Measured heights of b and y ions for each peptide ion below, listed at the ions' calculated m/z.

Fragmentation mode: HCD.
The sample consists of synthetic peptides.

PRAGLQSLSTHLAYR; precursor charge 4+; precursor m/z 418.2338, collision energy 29
163.1028 1 (b(3)++) | 175.1190 14 (y(1)) | 191.6135 9 (b(4)++) | 248.1555 10 (b(5)++) | 254.1611 13 (b(2)) | 261.6554 1 (y(4)++)
312.1848 16 (b(6)++) | 320.8469 2 (y(8)+++) | 325.1983 3 (b(3)) | 330.1848 54 (y(5)++) | 338.1823 15 (y(2)) | 355.7008 5 (b(7)++)
380.7086 24 (y(6)++) | 382.2197 100 (b(4)) | 409.2194 58 (y(3)) | 412.2429 1 (b(8)++) | 424.2247 81 (y(7)++) | 480.7667 29 (y(8)++)
495.3038 94 (b(5)) | 499.2720 1 (b(14)+++) | 506.2827 5 (b(10)++) | 522.3035 71 (y(4)) | 524.2827 67 (y(9)++) | 524.9584 3 (y(14)+++)
574.8122 1 (b(11)++) | 588.3120 2 (y(10)++) | 623.3624 15 (b(6)) | 659.3624 34 (y(5)) | 710.3944 8 (b(7)) | 760.4100 19 (y(6))
847.4421 40 (y(7)) | 960.5261 3 (y(8)) | 1047.5582 1 (y(9))

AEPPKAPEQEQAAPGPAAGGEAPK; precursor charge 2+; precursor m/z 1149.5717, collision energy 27
147.1128 1 (y(1)) | 201.0870 1 (b(2)) | 244.1656 4 (y(2)) | 298.1397 1 (b(3)) | 315.2027 3 (y(3)) | 395.1925 1 (b(4))
444.2453 1 (y(4)) | 501.2667 1 (y(5)) | 523.2875 2 (b(5)) | 558.2882 3 (y(6)) | 594.3246 13 (b(6)) | 629.3253 2 (y(7))
797.4152 2 (y(9)) | 820.4199 1 (b(8)) | 852.9130 1 (y(18)++) | 854.4366 1 (y(10)) | 888.4316 1 (y(19)++) | 927.9527 3 (b(20)++)
948.4785 1 (b(9)) | 951.4894 26 (y(11)) | 952.4791 12 (y(20)++) | 992.4739 1 (b(21)++) | 1001.0054 2 (y(21)++) | 1022.5266 5 (y(12))
1027.9926 2 (b(22)++) | 1049.5319 100 (y(22)++) | 1076.5189 3 (b(23)++) | 1077.5211 2 (b(10)) | 1093.5636 2 (y(13)) | 1114.0531 1 (y(23)++)
1205.5797 1 (b(11)) | 1221.6222 2 (y(14)) | 1276.6168 2 (b(12)) | 1347.6539 11 (b(13)) | 1350.6648 1 (y(15)) | 1444.7067 1 (b(14))
1478.7234 1 (y(16)) | 1501.7281 1 (b(15)) | 1669.8180 1 (b(17)) | 1704.8187 12 (y(18)) | 1740.8551 1 (b(18)) | 1775.8558 4 (y(19))
1854.8981 1 (b(20)) | 1983.9407 1 (b(21))

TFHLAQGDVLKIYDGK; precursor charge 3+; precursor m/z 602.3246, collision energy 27
147.1128 12 (y(1)) | 204.1343 100 (y(2)) | 249.1234 12 (b(2)) | 319.1612 7 (y(3)) | 362.2054 10 (y(6)++) | 386.1823 57 (b(3))
418.7475 8 (y(7)++) | 435.7089 7 (b(8)++) | 468.2816 16 (y(8)++) | 482.2245 15 (y(4)) | 485.2431 3 (b(9)++) | 499.2664 20 (b(4))
541.7851 1 (b(10)++) | 554.3058 6 (y(10)++) | 570.3035 11 (b(5)) | 595.3086 33 (y(5)) | 605.8326 3 (b(11)++) | 618.3351 16 (y(11)++)
653.8537 58 (y(12)++) | 662.3746 8 (b(12)++) | 698.3621 7 (b(6)) | 710.3958 58 (y(13)++) | 723.4036 25 (y(6)) | 743.9062 2 (b(13)++)
755.3835 3 (b(7)) | 778.9252 54 (y(14)++) | 801.4197 38 (b(14)++) | 829.9305 2 (b(15)++) | 836.4876 12 (y(7)) | 870.4105 19 (b(8))
935.5560 3 (y(8)) | 969.4789 15 (b(9)) | 1050.5830 2 (y(9)) | 1082.5629 13 (b(10)) | 1107.6045 7 (y(10)) | 1210.6578 1 (b(11))
1235.6631 2 (y(11)) | 1306.7002 4 (y(12))

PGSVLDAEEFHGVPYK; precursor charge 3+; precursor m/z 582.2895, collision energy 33
147.1128 39 (y(1)) | 155.0815 38 (b(2)) | 242.1135 44 (b(3)) | 310.1761 17 (y(2)) | 341.1819 19 (b(4)) | 350.6925 18 (y(6)++)
407.2289 100 (y(3)) | 424.2267 20 (y(7)++) | 454.2660 8 (b(5)) | 488.7480 5 (y(8)++) | 506.2973 6 (y(4)) | 553.2693 6 (y(9)++)
563.3188 30 (y(5)) | 569.2930 15 (b(6)) | 588.7878 18 (y(10)++) | 591.7749 10 (b(11)++) | 620.2856 36 (b(12)++) | 640.3301 5 (b(7))
646.3013 19 (y(11)++) | 669.8199 20 (b(13)++) | 700.3777 23 (y(6)) | 702.8433 22 (y(12)++) | 769.3727 6 (b(8)) | 795.8936 4 (y(14)++)
824.4043 11 (y(15)++) | 847.4461 14 (y(7)) | 898.4153 5 (b(9)) | 976.4887 12 (y(8)) | 1045.4836 3 (b(10)) | 1105.5312 8 (y(9))
1176.5684 10 (y(10)) | 1291.5953 14 (y(11)) | 1338.6324 3 (b(13)) | 1404.6794 8 (y(12))

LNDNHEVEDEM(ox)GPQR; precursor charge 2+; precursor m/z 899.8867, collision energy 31
175.1190 31 (y(1)) | 457.2518 31 (y(4)) | 594.2631 82 (b(5)) | 604.2872 12 (y(5)) | 671.7883 54 (y(11)++) | 723.3057 87 (b(6))
728.8097 45 (y(12)++) | 733.3298 64 (y(6)) | 786.3232 31 (y(13)++) | 822.3741 53 (b(7)) | 843.3447 33 (y(14)++) | 848.3567 43 (y(7))
951.4166 16 (b(8)) | 977.3993 77 (y(8)) | 1066.4436 45 (b(9)) | 1076.4677 100 (y(9)) | 1205.5103 85 (y(10))